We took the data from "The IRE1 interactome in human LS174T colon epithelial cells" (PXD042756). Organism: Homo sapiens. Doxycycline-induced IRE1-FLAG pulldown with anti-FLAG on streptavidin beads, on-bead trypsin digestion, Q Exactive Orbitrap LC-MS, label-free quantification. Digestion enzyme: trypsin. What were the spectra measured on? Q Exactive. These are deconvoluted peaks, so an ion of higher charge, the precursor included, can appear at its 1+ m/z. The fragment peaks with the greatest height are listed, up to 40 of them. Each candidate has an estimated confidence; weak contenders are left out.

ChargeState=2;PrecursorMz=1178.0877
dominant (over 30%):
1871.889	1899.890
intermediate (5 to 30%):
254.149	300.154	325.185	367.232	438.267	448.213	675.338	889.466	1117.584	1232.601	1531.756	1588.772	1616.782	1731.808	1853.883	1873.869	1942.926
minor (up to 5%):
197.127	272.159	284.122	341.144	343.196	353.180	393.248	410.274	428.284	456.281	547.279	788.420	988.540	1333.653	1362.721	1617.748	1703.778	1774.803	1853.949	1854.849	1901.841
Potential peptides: not identified